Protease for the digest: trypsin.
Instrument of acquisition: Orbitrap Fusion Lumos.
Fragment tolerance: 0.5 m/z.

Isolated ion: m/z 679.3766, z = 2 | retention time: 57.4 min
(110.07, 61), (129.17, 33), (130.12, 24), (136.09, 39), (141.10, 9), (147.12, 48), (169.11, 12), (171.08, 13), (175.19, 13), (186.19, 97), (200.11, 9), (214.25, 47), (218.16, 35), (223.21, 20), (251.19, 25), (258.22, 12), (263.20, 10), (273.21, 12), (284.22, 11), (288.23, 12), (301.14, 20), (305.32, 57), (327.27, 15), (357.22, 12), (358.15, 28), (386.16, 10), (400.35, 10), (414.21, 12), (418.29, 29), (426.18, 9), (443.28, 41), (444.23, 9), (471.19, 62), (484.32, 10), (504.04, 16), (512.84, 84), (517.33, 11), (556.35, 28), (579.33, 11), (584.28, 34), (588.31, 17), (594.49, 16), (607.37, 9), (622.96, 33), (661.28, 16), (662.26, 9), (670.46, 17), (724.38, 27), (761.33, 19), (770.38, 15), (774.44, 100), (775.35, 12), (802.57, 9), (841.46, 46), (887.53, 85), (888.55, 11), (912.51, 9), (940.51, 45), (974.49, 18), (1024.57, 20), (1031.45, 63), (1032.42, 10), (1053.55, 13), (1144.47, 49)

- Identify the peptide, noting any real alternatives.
  IGYHLGEAVLSAK
Posterior probability: 0.99

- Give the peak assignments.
  774.44 [y8+]; 887.53 [y9+]; 512.84 [y10++]; 471.19 [b4+]; 110.07 [Imm-H]; 305.32 [y3+]; 147.12 [y1+]; 841.46 [b8+]; 940.51 [b9+]; 443.28 [a4+]; 136.09 [Imm-Y]; 218.16 [y2+]; 584.28 [b5+]; 622.96 [y12++]; 129.17 [y1-H2O+]; 418.29 [y4+]; 556.35 [a5+]; 1024.57 [y10+]; 588.31 [y6+]; 670.46 [p-H2O++]; 594.49 [y11++]; 770.38 [b7+]; 171.08 [b2+]; 1053.55 [b10+]; 288.23 [y3-NH3+]; 775.35 [y8+ 13C]; 888.55 [y9+ 13C]; 517.33 [y5+]; 200.11 [y2-H2O+]; 912.51 [a9+]